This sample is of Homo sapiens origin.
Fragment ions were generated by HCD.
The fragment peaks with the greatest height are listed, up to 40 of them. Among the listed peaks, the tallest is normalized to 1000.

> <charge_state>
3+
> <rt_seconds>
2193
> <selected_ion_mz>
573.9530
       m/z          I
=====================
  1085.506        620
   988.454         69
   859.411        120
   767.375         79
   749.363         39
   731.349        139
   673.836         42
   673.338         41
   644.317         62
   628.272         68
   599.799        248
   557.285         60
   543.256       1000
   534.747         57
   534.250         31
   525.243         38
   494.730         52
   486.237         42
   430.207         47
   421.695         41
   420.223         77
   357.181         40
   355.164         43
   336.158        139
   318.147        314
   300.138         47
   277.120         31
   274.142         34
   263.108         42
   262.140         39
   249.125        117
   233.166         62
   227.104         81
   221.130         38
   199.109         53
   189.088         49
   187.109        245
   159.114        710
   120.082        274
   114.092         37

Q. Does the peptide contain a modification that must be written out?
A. Negative.

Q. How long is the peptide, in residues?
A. Residues: 16.

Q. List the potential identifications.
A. SVSTFLPEQSSHGTSR
Certainty: confident, 99%
Other contenders: none close

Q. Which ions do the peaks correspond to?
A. 543.256 is y10++, 159.114 is a2, 1085.506 is y10, 318.147 is int(STF-H2O), 120.082 is immonium F, 599.799 is y11++, 187.109 is b2, 731.349 is y7, 336.158 is int(STF), 859.411 is y8, 249.125 is int(TF), 227.104 is int(PE), 767.375 is y14++, 420.223 is y4, 988.454 is y9, 644.317 is y6, 557.285 is y5, 534.747 is y10-NH3++, 199.109 is int(PE-CO), 494.730 is y9++, 189.088 is int(ST), 430.207 is y8++, 355.164 is int(PEQ), 673.836 is y12++ iso1, 673.338 is y12++, 421.695 is y8-NH3++, 357.181 is b4-H2O, 221.130 is int(TF-CO), 274.142 is b3, 534.250 is y10-H2O++